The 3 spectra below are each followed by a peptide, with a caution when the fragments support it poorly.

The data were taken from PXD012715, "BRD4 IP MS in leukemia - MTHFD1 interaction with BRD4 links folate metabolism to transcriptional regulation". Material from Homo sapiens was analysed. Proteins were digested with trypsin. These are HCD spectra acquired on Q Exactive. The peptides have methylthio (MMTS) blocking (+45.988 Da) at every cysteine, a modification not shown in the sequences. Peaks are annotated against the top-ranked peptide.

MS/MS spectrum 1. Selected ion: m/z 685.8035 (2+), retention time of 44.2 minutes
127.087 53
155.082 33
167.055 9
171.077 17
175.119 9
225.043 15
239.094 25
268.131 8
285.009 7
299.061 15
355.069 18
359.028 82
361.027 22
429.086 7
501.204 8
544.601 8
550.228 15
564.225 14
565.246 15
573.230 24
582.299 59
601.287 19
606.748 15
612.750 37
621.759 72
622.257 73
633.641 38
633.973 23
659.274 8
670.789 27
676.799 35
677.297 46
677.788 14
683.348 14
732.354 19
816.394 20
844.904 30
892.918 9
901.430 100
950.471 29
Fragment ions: none
Match: no reliable match

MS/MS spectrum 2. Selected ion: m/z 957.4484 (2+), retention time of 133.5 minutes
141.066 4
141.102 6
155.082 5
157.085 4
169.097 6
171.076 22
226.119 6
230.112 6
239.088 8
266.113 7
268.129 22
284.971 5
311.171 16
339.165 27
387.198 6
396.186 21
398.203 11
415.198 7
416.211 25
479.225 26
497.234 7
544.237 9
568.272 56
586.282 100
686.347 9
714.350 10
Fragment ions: none
Match: none found

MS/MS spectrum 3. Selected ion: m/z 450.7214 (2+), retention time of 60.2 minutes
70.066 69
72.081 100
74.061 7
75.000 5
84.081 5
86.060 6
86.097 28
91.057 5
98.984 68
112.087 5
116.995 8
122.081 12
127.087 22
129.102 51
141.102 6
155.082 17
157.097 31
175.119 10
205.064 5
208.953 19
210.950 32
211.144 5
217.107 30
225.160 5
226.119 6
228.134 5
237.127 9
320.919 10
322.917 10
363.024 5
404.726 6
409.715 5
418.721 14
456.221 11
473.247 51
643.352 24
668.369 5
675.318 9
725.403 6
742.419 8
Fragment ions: none
Match: unknown